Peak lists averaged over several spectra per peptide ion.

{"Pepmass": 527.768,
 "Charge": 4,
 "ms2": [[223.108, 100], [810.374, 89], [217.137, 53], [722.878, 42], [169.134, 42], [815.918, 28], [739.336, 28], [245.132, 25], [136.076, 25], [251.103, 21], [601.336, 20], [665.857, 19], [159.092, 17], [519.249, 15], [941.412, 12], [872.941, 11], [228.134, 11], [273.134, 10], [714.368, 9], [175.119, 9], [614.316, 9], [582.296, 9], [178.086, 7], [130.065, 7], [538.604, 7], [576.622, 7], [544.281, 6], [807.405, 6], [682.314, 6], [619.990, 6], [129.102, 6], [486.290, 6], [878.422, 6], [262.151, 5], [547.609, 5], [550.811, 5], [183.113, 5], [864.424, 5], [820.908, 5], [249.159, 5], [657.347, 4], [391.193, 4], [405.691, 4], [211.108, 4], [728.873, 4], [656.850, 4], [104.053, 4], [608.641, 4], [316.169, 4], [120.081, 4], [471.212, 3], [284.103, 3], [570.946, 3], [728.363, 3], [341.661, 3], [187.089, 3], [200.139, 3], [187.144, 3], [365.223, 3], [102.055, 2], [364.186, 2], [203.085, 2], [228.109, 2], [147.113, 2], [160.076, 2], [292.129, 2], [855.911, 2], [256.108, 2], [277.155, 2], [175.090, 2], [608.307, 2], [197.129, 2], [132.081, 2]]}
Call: SYLNWNETENKGRELVR
Match probability: 99%
PTMs: none
Molecular formula: C91H142N28O30
Matched intensity: 48%
Backbone bonds with an ion: 10 of 16
Stretches of unproven order: S1-Y2, N10-K11, G12-V16
Explained peaks: immonium E = 102.055, immonium Y = 136.076, immonium W = 159.092, y1 = 175.119, internal-LN-CO = 200.139, a2 = 223.108, internal-LN = 228.134, internal-YL-CO = 249.159, b2 = 251.103, internal-YL = 277.155, b3 = 364.186, y6(2+) = 365.223, internal-YLN = 391.193, y8(2+) = 486.290, y13(3+) = 544.281, y9(2+) = 550.811, y14(3+) = 582.296, y10(2+) = 601.336, y15(3+) = 619.990, y11-H2O(2+) = 656.850, y11-NH3(2+) = 657.347, y11(2+) = 665.857, y12-NH3(2+) = 714.368, y12(2+) = 722.878, y13-NH3(2+) = 807.405, y13(2+) = 815.918, y14-NH3(2+) = 864.424, y14(2+) = 872.941

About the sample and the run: Organism: Escherichia coli. For these spectra the fragmentation method was HCD.